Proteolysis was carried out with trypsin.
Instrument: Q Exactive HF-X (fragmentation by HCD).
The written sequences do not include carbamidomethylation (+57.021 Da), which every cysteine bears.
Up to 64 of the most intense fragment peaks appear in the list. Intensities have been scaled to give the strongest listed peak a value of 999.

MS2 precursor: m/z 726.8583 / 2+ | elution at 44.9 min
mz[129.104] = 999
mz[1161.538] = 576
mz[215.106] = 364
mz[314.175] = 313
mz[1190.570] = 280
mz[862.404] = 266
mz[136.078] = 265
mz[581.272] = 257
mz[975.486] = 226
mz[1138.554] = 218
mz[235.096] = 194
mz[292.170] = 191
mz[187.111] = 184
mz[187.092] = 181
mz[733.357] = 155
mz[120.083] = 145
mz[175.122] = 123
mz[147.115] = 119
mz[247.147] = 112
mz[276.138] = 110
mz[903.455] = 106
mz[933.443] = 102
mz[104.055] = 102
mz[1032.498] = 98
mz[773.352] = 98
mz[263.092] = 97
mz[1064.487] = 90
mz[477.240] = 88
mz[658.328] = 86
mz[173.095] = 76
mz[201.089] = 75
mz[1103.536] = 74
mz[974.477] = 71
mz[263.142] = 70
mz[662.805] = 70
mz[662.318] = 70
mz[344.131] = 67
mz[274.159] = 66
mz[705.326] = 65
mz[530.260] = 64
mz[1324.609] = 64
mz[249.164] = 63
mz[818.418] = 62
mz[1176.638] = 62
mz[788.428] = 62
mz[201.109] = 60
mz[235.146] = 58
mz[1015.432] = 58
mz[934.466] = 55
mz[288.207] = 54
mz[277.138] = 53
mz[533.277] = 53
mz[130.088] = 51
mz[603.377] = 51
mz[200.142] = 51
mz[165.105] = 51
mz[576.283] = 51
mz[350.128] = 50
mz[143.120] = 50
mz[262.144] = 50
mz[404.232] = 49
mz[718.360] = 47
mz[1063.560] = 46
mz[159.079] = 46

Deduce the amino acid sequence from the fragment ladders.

Neutral mass 1451.702 Da (precursor m/z 726.8583, 2+).

y fragments, read from the C-terminus, starting with one water and one proton (19.018):
y1 147.115: +128.097 = K
y2 262.144: +115.029 = D
y4 576.283: +314.139 = possibly Q + W
y5 705.326: +129.043 = E
y6 818.418: +113.092 = L/I
y7 933.443: +115.025 = D
y8 1064.487: +131.044 = M
y9 1161.538: +97.051 = P
y10 1324.609: +163.071 = Y
Whole peptide (MH+) minus the last y ion: 128.10 = K

Reading, N- to C-terminus: KYPMDLE{314.139}DK (unresolved stretches are given as masses). Any L could be I.

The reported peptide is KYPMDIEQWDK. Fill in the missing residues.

314.139 = QW (calculated 314.138)
Its calculated mass is 1451.676 Da, and the precursor gives 1451.702.

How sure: 99%
Peak annotations:
mz,ion
147.115,y1
262.144,y2
576.283,y4
705.326,y5
818.418,y6
933.443,y7
1064.487,y8
1161.538,y9
581.272,y9^2
1324.609,y10
662.805,y10^2
292.170,b2
129.104,y1-H2O
130.088,y1-NH3
274.159,b2-H2O
344.131,PMD internal
104.055,Imm-M
136.078,Imm-Y
Probably mixed in: MMSAEDEEIELR, charge 2, m/z 726.83; its peaks: y1 175.122, b2 263.092, y2 288.207, b3 350.128, y6 788.428, y7 903.455, y8 1032.498, y9 1103.536, y10 1190.570